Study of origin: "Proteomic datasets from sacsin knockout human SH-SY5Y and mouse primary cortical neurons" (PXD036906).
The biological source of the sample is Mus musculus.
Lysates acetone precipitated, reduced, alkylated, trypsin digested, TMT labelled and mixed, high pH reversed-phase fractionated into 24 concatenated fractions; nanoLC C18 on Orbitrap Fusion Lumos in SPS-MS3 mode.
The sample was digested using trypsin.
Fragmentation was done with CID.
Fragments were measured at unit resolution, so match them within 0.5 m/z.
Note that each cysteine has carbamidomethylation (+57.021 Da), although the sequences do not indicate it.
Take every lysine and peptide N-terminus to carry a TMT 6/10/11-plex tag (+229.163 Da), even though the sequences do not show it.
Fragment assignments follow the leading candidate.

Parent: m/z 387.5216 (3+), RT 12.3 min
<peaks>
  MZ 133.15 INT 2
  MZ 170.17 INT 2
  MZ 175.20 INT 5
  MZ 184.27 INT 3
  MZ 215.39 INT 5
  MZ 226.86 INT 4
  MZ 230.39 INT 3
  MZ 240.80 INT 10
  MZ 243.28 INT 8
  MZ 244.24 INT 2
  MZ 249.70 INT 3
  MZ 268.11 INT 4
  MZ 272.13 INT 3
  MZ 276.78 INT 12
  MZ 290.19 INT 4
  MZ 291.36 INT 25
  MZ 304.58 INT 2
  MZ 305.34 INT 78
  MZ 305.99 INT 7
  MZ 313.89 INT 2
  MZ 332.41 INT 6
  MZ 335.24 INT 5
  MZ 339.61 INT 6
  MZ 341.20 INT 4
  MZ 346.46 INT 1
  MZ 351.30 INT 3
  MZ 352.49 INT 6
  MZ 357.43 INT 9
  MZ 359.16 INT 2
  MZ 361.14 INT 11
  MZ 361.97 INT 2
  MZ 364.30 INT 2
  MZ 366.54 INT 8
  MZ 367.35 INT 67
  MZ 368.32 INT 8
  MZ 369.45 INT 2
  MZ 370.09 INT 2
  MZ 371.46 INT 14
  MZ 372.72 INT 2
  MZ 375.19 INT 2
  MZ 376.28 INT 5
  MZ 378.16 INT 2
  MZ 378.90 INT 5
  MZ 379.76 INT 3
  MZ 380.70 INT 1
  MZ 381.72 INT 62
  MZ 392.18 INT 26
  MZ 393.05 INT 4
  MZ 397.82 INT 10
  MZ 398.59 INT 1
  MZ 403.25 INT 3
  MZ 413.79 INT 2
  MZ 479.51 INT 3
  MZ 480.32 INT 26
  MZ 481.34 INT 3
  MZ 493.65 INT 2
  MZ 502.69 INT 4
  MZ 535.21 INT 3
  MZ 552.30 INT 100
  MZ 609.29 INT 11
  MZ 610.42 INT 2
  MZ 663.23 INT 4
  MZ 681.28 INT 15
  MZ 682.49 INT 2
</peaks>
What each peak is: 175.20 = y1 +R; 335.24 = y2 +C; 392.18 = y3 +G; 552.30 = y4 +C; 276.78 = y4(2+); 681.28 = y5 +E; 341.20 = y5(2+); 397.82 = y6(2+) +L; 367.35 = b1 +H; 480.32 = b2 +L; 240.80 = b2(2+); 609.29 = b3 +E; 305.34 = b3(2+); 381.72 = precursor-H2O(3+); 368.32 = b1 13C; 393.05 = y3 13C; 481.34 = b2 13C; 610.42 = b3 13C
Putative peptide: HLECGCR
Assignment confidence: 0.99
Modified residues: only the fixed ones | Calculated monoisotopic mass: 1159.5429 Da | Precursor error: +0.0 ppm | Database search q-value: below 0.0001 | Source protein: Slit homolog 3 protein (Slit3, Q9WVB4) | Species: Mus musculus | Measured neutral mass: 1159.543 Da